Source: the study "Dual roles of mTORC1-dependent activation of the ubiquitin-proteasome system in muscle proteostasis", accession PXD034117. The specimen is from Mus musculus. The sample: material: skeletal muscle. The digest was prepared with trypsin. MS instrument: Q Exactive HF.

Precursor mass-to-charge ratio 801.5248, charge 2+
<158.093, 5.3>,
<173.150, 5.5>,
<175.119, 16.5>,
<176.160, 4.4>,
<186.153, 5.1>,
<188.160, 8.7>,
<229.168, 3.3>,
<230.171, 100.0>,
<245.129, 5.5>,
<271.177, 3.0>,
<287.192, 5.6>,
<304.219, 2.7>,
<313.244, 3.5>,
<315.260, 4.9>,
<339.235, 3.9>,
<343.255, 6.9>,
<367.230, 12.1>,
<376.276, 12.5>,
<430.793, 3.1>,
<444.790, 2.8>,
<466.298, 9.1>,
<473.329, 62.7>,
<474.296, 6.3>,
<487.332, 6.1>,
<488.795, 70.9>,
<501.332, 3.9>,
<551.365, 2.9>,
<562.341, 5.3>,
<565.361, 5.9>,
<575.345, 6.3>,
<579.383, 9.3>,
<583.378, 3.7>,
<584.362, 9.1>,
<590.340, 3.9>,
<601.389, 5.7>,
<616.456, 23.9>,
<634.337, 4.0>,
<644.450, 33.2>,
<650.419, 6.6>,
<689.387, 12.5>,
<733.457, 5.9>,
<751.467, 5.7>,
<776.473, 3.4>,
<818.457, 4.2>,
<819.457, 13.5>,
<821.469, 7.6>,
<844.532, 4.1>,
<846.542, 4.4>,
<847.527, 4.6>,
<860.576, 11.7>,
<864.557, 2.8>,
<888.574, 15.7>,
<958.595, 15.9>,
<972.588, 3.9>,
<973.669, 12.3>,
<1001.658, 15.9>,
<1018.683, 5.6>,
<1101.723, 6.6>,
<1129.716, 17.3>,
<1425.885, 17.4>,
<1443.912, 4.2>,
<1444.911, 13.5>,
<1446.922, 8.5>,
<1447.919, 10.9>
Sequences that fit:
#1 [TMT6plex]-GK[TMT6plex]PFIQPK[TMT6plex] 99%
Modifications: a TMT 6/10/11-plex tag on the N-terminus, a TMT 6/10/11-plex tag on K2 and a TMT 6/10/11-plex tag on K8
Matched intensity: 49%
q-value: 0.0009
Source protein: Tropomodulin-4 (Tmod4, Q9JLH8)
Residues: 94-101
Organism: Mus musculus
Observed mass: 1601.035 Da
Order not fixed by the main ion series: P3-F4
Marked peaks: 230.171 is cleaved tag | 473.329 is y2 | 644.450 is b2 | 616.456 is a2 | 1129.716 is b6 | 958.595 is y6 | 1001.658 is b5 | 888.574 is b4 | 376.276 is y1 | 860.576 is a4 | 584.362 is y3-NH3 | 1101.723 is a6 | 565.361 is b6(2+) | 601.389 is y3 | 287.192 is b1 | 501.332 is b5(2+) | 583.378 is y3-H2O | 444.790 is b4(2+)